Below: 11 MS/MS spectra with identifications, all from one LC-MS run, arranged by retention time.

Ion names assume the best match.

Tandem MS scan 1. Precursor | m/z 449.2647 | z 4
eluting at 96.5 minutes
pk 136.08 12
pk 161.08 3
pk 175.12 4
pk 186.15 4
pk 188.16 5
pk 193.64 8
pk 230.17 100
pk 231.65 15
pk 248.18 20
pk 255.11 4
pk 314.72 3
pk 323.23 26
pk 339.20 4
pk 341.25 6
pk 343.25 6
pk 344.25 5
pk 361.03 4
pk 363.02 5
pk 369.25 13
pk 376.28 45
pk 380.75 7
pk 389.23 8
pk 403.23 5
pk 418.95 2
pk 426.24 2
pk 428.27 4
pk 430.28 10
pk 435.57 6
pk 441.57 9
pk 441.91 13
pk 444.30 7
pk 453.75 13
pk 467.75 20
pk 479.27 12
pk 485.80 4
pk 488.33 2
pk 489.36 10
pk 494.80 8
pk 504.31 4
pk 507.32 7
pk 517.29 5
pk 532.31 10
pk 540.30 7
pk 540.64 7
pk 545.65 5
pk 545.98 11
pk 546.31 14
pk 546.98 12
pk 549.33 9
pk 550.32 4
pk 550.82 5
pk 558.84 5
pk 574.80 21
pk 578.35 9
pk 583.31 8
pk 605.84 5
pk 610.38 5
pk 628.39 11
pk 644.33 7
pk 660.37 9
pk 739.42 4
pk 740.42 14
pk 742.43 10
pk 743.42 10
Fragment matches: 376.28 = y1 +K(+229.16) | 489.36 = y2 +I | 323.23 = y3(2+) +R | 380.75 = y4(2+) +D | 430.28 = y5(2+) +V | 494.80 = y6(2+) +E | 558.84 = y7(2+) +Q | 193.64 = b1(2+) +(+229.16)-R | 549.33 = b2 +Y | 339.20 = b3(2+) +Q | 403.23 = b4(2+) +Q | 467.75 = b5(2+) +E | 517.29 = b6(2+) +V | 574.80 = b7(2+) +D | 435.57 = b8(3+) +R | 314.72 = y3-17(2+) | 485.80 = y6-18(2+) | 550.32 = y7-17(2+) | 532.31 = b2-17 | 660.37 = b3-17 | 644.33 = b8-17(2+) | 136.08 = Imm-Y | 230.17 = tag ion | 550.82 = y7-17(2+)+i
Likeliest peptide: (+229.16)-RYQQEVDRIK(+229.16) with an M+1 precursor (near certain, 99%)
Backbone bonds with an ion: 9 of 9; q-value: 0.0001; Precursor neutral mass: 1793.030 Da (M+1 peak)

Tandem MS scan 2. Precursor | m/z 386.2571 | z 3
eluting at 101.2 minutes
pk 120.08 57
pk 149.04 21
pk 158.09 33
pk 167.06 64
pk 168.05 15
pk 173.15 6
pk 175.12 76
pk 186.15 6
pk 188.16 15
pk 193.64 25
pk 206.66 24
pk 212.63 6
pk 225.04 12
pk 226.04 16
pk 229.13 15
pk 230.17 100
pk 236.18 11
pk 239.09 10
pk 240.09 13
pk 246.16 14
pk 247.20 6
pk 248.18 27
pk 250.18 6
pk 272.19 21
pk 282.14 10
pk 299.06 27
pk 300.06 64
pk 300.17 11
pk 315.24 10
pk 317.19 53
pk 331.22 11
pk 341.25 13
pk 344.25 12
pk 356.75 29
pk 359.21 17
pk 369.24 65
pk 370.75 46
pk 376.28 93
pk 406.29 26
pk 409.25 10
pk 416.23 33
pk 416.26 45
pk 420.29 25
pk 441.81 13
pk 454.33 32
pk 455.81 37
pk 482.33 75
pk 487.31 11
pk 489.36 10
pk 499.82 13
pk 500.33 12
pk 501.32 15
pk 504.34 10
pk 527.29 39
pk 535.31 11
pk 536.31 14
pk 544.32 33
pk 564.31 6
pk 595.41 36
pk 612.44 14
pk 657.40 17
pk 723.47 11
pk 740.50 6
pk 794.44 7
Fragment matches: 175.12 = y1 +R | 246.16 = y2 +A | 317.19 = y3 +A | 416.26 = y4 +V | 544.32 = y5 +Q | 657.40 = y6 +L | 193.64 = b1(2+) +(+229.16)-R | 250.18 = b2(2+) +L | 612.44 = b3 +L | 740.50 = b4 +Q | 370.75 = b4(2+) | 420.29 = b5(2+) +V | 455.81 = b6(2+) +A | 158.09 = y1-17 | 229.13 = y2-17 | 300.17 = y3-17 | 527.29 = y5-17 | 482.33 = b2-17 | 595.41 = b3-17 | 723.47 = b4-17 | 230.17 = tag ion
Likeliest peptide: (+229.16)-RLLQVAAR with an M+1 precursor (near certain, 99%)
Backbone bonds with an ion: 7 of 7; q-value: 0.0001; Species: Homo sapiens; Precursor neutral mass: 1155.749 Da (M+1 peak)

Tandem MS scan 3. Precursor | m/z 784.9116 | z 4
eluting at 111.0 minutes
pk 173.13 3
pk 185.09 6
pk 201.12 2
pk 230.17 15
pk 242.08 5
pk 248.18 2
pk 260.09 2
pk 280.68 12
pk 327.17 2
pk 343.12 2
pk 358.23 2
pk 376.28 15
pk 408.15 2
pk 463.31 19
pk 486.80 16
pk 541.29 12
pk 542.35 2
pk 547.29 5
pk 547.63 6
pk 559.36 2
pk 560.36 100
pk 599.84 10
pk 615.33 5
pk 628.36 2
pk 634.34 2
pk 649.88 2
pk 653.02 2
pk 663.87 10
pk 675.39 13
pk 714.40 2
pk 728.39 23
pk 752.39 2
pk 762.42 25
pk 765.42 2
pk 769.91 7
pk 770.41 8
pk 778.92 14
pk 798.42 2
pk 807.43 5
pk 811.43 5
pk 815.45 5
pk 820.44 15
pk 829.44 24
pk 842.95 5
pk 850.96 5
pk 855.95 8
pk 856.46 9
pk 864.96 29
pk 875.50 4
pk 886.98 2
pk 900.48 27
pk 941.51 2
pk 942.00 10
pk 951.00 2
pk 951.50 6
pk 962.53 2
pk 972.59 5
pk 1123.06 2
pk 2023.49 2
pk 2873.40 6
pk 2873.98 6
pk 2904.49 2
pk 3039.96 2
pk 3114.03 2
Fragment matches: 376.28 = y1 +K(+229.16) | 463.31 = y2 +S | 560.36 = y3 +P | 280.68 = y3(2+) | 675.39 = y4 +D | 762.42 = y5 +S | 875.50 = y6 +L | 962.53 = y7 +S | 358.23 = b1 +(+229.16)-Q | 615.33 = b3 +QE | 972.59 = b4 +K(+229.16) | 486.80 = b4(2+) | 599.84 = b6(2+) +PE | 628.36 = b7(2+) +G | 663.87 = b8(2+) +A | 728.39 = b9(2+) +E | 778.92 = b10(2+) +T | 829.44 = b11(2+) +T | 864.96 = b12(2+) +A | 900.48 = b13(2+) +A | 951.00 = b14(2+) +T | 542.35 = y3-18 | 769.91 = b10-18(2+) | 820.44 = b11-18(2+) | 855.95 = b12-18(2+) | 942.00 = b14-18(2+) | 173.13 = internal-SL-28 | 185.09 = internal-PS | 201.12 = internal-SL | 242.08 = internal-N(+0.98)GS-18 | 260.09 = internal-N(+0.98)GS | 230.17 = tag ion | 770.41 = b10-18(2+)+i | 856.46 = b12-18(2+)+i | 951.50 = b14(2+)+i
Likeliest peptide: (+229.16)-QQEK(+229.16)PEGAETTAATTN(+0.98)GSLSDPSK(+229.16) with an M+1 precursor (very likely, 90%)
Backbone bonds with an ion: 19 of 23; Species: Homo sapiens; Precursor neutral mass: 3135.617 Da (M+1 peak)

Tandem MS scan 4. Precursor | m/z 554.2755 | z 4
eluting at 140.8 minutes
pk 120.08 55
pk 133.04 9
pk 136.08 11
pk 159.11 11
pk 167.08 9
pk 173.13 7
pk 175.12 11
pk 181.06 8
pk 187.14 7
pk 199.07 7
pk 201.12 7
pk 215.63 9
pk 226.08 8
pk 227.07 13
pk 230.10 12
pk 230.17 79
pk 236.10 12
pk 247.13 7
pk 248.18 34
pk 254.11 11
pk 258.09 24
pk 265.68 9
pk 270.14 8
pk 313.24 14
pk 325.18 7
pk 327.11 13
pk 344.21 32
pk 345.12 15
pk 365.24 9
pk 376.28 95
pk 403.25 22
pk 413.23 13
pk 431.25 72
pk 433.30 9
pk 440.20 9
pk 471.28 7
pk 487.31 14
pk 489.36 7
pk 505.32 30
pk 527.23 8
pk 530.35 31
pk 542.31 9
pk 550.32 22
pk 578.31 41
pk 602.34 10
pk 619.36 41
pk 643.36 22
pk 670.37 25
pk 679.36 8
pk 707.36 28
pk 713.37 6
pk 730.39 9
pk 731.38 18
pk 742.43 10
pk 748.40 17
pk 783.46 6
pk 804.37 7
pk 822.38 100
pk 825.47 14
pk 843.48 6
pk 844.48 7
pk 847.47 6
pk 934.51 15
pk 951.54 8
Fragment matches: 376.28 = y1 +K(+229.16) | 505.32 = y2 +E | 619.36 = y3 +N | 748.40 = y4 +E | 847.47 = y5 +V | 934.51 = y6 +S | 344.21 = b1 +(+229.16)-N | 431.25 = b2 +S | 578.31 = b3 +F | 707.36 = b4 +E | 822.38 = b5 +D | 487.31 = y2-18 | 602.34 = y3-17 | 730.39 = y4-18 | 731.38 = y4-17 | 413.23 = b2-18 | 804.37 = b5-18 | 403.25 = a2 | 550.32 = a3 | 679.36 = a4 | 173.13 = internal-SL-28 | 201.12 = internal-SL | 230.10 = internal-PC(+57.02)-28 | 258.09 = internal-PC(+57.02) | 327.11 = internal-PC(+57.02)S-18 | 345.12 = internal-PC(+57.02)S | 120.08 = Imm-F | 133.04 = Imm-C(cam) | 230.17 = tag ion
Likeliest peptide: (+229.16)-NSFEDPC(+57.02)SLSVENEK(+229.16) with an M+1 precursor (near certain, 99%)
Backbone bonds with an ion: 11 of 14; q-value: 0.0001; Species: Homo sapiens; Precursor neutral mass: 2213.073 Da (M+1 peak)

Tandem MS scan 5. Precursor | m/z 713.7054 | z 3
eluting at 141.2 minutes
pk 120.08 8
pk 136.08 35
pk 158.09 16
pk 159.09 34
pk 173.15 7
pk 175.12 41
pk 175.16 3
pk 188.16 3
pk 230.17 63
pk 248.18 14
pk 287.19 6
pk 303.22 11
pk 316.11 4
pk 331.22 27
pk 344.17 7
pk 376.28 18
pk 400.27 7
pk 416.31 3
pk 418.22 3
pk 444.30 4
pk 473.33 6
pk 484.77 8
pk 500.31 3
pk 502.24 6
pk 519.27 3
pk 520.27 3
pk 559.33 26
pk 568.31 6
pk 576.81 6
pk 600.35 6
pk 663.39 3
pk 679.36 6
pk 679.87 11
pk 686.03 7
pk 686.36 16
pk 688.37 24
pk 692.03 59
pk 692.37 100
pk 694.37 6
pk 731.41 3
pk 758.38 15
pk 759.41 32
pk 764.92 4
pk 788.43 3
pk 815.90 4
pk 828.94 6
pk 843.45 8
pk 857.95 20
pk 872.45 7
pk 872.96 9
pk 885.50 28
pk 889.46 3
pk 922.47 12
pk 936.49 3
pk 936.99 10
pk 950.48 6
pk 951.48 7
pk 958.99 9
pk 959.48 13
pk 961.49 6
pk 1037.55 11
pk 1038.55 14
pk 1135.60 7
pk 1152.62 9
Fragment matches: 175.12 = y1 +R | 418.22 = y3 +GW | 519.27 = y4 +T | 885.50 = y8 | 331.22 = b1 +(+229.16)-T | 444.30 = b2 +I | 559.33 = b3 +D | 688.37 = b4 +E | 759.41 = b5 +A | 922.47 = b6 +Y | 158.09 = y1-17 | 344.17 = y2-17 | 502.24 = y4-17 | 1152.62 = y11-64 | 303.22 = a1 | 416.31 = a2 | 731.41 = a5 | 692.03 = precursor-64(3+) | 316.11 = internal-DEA | 136.08 = Imm-Y | 159.09 = Imm-W | 230.17 = tag ion | 520.27 = y4+i | 692.37 = precursor-64(3+)+i
Likeliest peptide: (+229.16)-TIDEAYPSM(+15.99)PVGITGWR with an M+1 precursor (very likely, 85%) or (+229.16)-TIDEAYP(+15.99)SMPVGITGWR with an M+1 precursor (long shot, 5%)
Backbone bonds with an ion: 10 of 16; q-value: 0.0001; Species: Homo sapiens; Precursor neutral mass: 2138.094 Da (M+1 peak)

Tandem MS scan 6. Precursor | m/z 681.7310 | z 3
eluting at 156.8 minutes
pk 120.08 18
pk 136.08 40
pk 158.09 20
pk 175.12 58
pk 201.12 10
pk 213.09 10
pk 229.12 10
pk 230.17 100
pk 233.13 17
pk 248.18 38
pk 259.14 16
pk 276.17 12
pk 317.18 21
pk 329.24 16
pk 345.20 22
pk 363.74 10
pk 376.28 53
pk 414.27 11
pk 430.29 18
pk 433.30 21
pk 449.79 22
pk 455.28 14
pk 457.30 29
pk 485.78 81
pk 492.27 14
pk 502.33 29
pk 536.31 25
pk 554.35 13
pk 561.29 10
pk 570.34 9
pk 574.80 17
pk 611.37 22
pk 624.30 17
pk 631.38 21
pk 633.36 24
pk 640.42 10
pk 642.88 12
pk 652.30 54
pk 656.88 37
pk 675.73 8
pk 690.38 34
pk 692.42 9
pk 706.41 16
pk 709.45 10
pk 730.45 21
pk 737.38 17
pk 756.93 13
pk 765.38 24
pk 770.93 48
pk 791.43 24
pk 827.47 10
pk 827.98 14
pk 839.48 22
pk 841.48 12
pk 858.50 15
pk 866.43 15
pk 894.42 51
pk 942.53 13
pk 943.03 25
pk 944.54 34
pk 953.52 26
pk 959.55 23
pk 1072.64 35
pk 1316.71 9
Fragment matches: 175.12 = y1 +R | 276.17 = y2 +T | 502.33 = y4 +LL | 631.38 = y5 +E | 730.45 = y6 +V | 858.50 = y7 +Q | 959.55 = y8 +T | 1072.64 = y9 +L | 1316.71 = y11 +ED | 329.24 = b1 +(+229.16)-V | 457.30 = b2 +Q | 363.74 = b4(2+) +IR | 485.78 = b6(2+) +ED | 656.88 = b9(2+) +LTQ | 706.41 = b10(2+) +V | 770.93 = b11(2+) +E | 827.47 = b12(2+) +L | 158.09 = y1-17 | 259.14 = y2-17 | 841.48 = y7-17 | 942.53 = y8-17 | 709.45 = b4-17 | 953.52 = b6-17 | 675.73 = precursor-17(3+) | 230.17 = tag ion | 827.98 = b12(2+)+i
Likeliest peptide: (+229.16)-VQIREDLTQVELLTR with an M+1 precursor (near certain, 99%)
Backbone bonds with an ion: 12 of 14; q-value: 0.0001; Species: Homo sapiens; Precursor neutral mass: 2042.171 Da (M+1 peak)

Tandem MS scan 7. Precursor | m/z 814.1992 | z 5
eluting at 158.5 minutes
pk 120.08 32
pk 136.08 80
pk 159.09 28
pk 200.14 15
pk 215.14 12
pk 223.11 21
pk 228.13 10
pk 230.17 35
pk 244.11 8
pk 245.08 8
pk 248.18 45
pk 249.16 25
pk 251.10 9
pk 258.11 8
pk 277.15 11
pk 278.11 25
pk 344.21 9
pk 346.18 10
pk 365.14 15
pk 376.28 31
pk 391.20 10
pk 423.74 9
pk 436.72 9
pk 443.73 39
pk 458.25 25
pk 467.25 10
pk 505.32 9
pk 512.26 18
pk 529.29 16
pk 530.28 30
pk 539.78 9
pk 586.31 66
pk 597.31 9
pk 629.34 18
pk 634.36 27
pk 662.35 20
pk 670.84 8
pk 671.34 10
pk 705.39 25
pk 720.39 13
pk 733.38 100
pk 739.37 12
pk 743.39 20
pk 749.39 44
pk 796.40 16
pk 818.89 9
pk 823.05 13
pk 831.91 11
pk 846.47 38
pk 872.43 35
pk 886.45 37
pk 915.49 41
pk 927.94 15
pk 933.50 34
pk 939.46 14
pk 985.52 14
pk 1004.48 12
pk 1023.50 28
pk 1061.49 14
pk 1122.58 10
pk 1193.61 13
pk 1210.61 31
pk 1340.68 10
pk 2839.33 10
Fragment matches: 376.28 = y1 +K(+229.16) | 505.32 = y2 +E | 634.36 = y3 +E | 749.39 = y4 +D | 886.45 = y5 +H | 443.73 = y5(2+) | 1023.50 = y6 +H | 512.26 = y6(2+) | 1122.58 = y7 +V | 1193.61 = y8 +A | 597.31 = y8(2+) | 1340.68 = y9 +F | 670.84 = y9(2+) | 739.37 = y10(2+) +H | 796.40 = y11(2+) +N | 831.91 = y12(2+) +A | 939.46 = y14(2+) +SQ | 1061.49 = y16(2+) +DE | 344.21 = b1 +(+229.16)-N | 458.25 = b2 +N | 529.29 = b3 +A | 586.31 = b4 +G | 733.38 = b5 +F | 846.47 = b6 +L | 933.50 = b7 +S | 1210.61 = b9 +YN | 915.49 = b7-18 | 705.39 = a5 | 200.14 = internal-NI-28 | 215.14 = internal-LT | 223.11 = internal-SY-28 | 228.13 = internal-NI | 244.11 = internal-GW | 245.08 = internal-DE | 249.16 = internal-IY-28 | 251.10 = internal-SY | 277.15 = internal-IY | 278.11 = internal-YN | 365.14 = internal-SYN | 391.20 = internal-YNI | 120.08 = Imm-F | 136.08 = Imm-Y | 159.09 = Imm-W | 230.17 = tag ion | 671.34 = y9(2+)+i
Likeliest peptide: (+229.16)-NNAGFLSYNIYLTGWDESQANHFAVHHDEEK(+229.16) with an M+2 precursor (near certain, 99%)
Backbone bonds with an ion: 22 of 30; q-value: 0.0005; Species: Homo sapiens; Precursor neutral mass: 4065.960 Da (M+2 peak)

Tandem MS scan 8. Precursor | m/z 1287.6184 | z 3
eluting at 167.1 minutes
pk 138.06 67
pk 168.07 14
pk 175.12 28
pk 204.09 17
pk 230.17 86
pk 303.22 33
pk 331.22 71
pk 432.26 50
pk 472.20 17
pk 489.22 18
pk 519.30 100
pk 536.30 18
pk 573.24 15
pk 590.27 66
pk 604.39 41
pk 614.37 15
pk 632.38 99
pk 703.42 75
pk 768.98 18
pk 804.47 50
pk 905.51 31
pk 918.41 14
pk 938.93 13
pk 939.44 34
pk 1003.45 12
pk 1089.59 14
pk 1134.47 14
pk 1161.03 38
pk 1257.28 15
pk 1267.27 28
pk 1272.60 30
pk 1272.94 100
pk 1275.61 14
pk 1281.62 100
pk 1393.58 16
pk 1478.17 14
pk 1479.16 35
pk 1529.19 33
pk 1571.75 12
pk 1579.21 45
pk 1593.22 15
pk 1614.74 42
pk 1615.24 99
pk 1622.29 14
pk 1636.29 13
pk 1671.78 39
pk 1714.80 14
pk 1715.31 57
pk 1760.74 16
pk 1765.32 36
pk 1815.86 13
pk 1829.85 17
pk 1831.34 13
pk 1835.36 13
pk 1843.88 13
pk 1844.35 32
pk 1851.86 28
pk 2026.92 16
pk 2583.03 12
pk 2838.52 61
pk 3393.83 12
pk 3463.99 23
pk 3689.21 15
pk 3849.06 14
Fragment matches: 175.12 = y1 +R | 489.22 = y4 +GPC(+57.02) | 590.27 = y5 +T | 918.41 = y8 +QAE | 1134.47 = y10 +SE | 1393.58 = y12 +VC(+57.02) | 938.93 = y16(2+) | 1003.45 = y17(2+) +E | 1161.03 = y20(2+) +SVE | 1478.17 = y26(2+) | 1579.21 = y28(2+) +TT | 1614.74 = y29(2+) +A | 1765.32 = y32(2+) +TSI | 331.22 = b1 +(+229.16)-T | 432.26 = b2 +T | 519.30 = b3 +S | 632.38 = b4 +I | 703.42 = b5 +A | 804.47 = b6 +T | 905.51 = b7 +T | 472.20 = y4-17 | 573.24 = y5-17 | 614.37 = b4-18 | 303.22 = a1 | 604.39 = a4 | 1281.62 = precursor-17(3+) | 230.17 = tag ion | 939.44 = y16(2+)+i | 1615.24 = y29(2+)+i
Likeliest peptide: (+229.16)-TTSIATTTTTTTESVEEVVREVC(+57.02)SEQAETGPC(+57.02)R with an M+1 precursor (near certain, 99%)
Backbone bonds with an ion: 16 of 32; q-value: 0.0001; Species: Homo sapiens; Precursor neutral mass: 3859.833 Da (M+1 peak)

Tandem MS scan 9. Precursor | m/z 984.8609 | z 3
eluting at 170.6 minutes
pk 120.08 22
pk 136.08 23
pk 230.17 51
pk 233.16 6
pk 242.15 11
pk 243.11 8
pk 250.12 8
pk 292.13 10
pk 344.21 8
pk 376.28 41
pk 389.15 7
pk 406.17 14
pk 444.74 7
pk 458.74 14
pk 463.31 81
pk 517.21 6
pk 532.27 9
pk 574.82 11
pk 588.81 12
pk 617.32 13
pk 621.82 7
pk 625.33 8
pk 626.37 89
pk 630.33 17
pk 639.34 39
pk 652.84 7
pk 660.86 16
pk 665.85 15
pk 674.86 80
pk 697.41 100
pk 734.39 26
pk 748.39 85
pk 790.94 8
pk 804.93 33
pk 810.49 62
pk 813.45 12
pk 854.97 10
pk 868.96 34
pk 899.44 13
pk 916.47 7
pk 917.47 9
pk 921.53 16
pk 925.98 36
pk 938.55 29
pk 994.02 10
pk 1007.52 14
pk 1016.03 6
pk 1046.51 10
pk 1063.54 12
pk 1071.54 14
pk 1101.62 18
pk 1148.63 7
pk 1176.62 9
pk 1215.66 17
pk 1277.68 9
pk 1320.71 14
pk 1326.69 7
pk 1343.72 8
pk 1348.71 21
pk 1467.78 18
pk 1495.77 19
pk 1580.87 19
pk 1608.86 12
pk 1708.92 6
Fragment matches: 376.28 = y1 +K(+229.16) | 463.31 = y2 +S | 626.37 = y3 +Y | 697.41 = y4 +A | 810.49 = y5 +L | 938.55 = y6 +Q | 1101.62 = y7 +Y | 1215.66 = y8 +N | 1343.72 = y9 +Q | 344.21 = b1 +(+229.16)-N | 916.47 = b6 | 458.74 = b6(2+) | 1063.54 = b7 +F | 532.27 = b7(2+) | 1176.62 = b8 +L | 588.81 = b8(2+) | 1277.68 = b9 +T | 639.34 = b9(2+) | 1348.71 = b10 +A | 674.86 = b10(2+) | 1495.77 = b11 +F | 748.39 = b11(2+) | 1608.86 = b12 +L | 804.93 = b12(2+) | 868.96 = b13(2+) +Q | 925.98 = b14(2+) +N | 1007.52 = b15(2+) +Y | 1071.54 = b16(2+) +Q | 921.53 = y6-17 | 1326.69 = y9-17 | 899.44 = b6-17 | 1046.51 = b7-17 | 630.33 = b9-18(2+) | 665.85 = b10-18(2+) | 917.47 = b14-17(2+) | 1148.63 = a8 | 1320.71 = a10 | 1467.78 = a11 | 1580.87 = a12 | 242.15 = internal-LQ | 243.11 = internal-QN | 292.13 = internal-YQ | 406.17 = internal-QNY | 120.08 = Imm-F | 136.08 = Imm-Y | 230.17 = tag ion
Likeliest peptide: (+229.16)-NTGREEFLTAFLQNYQLAYSK(+229.16) with an M+1 precursor (near certain, 99%)
Backbone bonds with an ion: 16 of 20; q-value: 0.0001; Species: Homo sapiens; Precursor neutral mass: 2951.561 Da (M+1 peak)

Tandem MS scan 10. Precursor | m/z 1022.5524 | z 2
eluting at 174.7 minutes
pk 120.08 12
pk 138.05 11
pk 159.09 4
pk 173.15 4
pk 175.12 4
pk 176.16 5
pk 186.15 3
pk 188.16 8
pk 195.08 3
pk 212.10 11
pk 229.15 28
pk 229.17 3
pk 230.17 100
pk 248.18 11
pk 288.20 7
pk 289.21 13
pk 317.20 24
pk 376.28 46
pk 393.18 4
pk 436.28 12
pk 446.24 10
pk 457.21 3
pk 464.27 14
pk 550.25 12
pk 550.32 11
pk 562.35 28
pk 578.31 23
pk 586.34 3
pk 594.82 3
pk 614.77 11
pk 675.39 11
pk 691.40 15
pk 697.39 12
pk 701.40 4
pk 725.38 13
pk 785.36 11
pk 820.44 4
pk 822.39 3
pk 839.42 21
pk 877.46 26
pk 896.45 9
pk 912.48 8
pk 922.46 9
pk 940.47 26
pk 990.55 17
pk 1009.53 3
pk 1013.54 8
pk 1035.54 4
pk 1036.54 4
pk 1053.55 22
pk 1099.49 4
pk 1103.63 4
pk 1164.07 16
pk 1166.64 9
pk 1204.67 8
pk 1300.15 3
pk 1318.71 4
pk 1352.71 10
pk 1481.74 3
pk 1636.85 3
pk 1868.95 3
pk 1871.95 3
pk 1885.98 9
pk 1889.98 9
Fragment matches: 376.28 = y1 +K(+229.16) | 562.35 = y2 +W | 691.40 = y3 +E | 820.44 = y4 +E | 877.46 = y5 +G | 990.55 = y6 +L | 1103.63 = y7 +L | 1204.67 = y8 +T | 1318.71 = y9 +N | 317.20 = b1 +(+229.16)-S | 464.27 = b2 +F | 578.31 = b3 +N | 725.38 = b4 +F | 839.42 = b5 +N | 940.47 = b6 +T | 1053.55 = b7 +L | 1166.64 = b8 +L | 1352.71 = b10 +GE | 1481.74 = b11 +E | 822.39 = b5-17 | 922.46 = b6-18 | 1035.54 = b7-18 | 1036.54 = b7-17 | 289.21 = a1 | 436.28 = a2 | 550.32 = a3 | 697.39 = a4 | 912.48 = a6 | 1013.54 = precursor-17(2+) | 120.08 = Imm-F | 159.09 = Imm-W | 230.17 = tag ion
Likeliest peptide: (+229.16)-SFNFNTLLGEEWK(+229.16) with an M+1 precursor (near certain, 99%)
Backbone bonds with an ion: 12 of 12; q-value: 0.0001; Species: Homo sapiens; Precursor neutral mass: 2043.090 Da (M+1 peak)

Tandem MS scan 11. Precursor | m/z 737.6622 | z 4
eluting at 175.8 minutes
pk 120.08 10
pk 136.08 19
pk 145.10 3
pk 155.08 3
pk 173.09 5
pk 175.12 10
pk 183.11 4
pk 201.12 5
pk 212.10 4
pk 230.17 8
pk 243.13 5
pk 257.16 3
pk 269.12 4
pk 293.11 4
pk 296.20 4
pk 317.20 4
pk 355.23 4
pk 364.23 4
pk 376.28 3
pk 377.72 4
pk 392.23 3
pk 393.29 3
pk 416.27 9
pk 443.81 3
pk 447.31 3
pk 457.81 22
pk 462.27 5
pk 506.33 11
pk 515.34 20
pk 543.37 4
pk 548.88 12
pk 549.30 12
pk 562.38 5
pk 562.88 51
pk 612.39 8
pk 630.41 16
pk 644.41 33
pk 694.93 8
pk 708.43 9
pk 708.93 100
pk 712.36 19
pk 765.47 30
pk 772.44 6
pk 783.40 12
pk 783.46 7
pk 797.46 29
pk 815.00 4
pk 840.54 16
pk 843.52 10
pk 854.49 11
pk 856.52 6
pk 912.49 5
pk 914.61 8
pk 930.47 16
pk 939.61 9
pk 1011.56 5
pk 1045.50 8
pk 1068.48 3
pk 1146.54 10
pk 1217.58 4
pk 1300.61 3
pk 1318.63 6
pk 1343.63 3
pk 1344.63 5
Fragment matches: 175.12 = y1 +R | 462.27 = y4 +STV | 549.30 = y5 +S | 712.36 = y6 +Y | 783.40 = y7 +A | 930.47 = y8 +F | 1045.50 = y9 +D | 1146.54 = y10 +T | 1217.58 = y11 +A | 1318.63 = y12 +T | 393.29 = b3(2+) +(+229.16)-VK(+229.16)V | 914.61 = b4 +E | 457.81 = b4(2+) | 506.33 = b5(2+) +P | 562.88 = b6(2+) +L | 644.41 = b7(2+) +Y | 708.93 = b8(2+) +E | 765.47 = b9(2+) +L | 815.00 = b10(2+) +V | 257.16 = y2-17 | 1300.61 = y12-18 | 856.52 = b11-18(2+) | 145.10 = internal-TA-28 | 155.08 = internal-TA-18 | 173.09 = internal-TA | 183.11 = internal-VT-18 | 201.12 = internal-VT | 243.13 = internal-EL | 293.11 = internal-YE | 120.08 = Imm-F | 136.08 = Imm-Y | 230.17 = tag ion
Likeliest peptide: (+229.16)-VK(+229.16)VEPLYELVTATDFAYSSTVR with an M+1 precursor (near certain, 99%)
Backbone bonds with an ion: 17 of 21; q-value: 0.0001; Species: Homo sapiens; Precursor neutral mass: 2946.620 Da (M+1 peak)

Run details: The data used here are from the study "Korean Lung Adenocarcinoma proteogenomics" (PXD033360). Derived from Homo sapiens. Experimental condition: material: lung tissue; clinical group: never-smoker lung adenocarcinoma without EGFR or ALK alteration; extract: tryptic peptides, high-pH reversed-phase fraction, global proteome; fraction: 17. The digestion used trypsin. Precursors were fragmented using HCD; instrument: Q Exactive.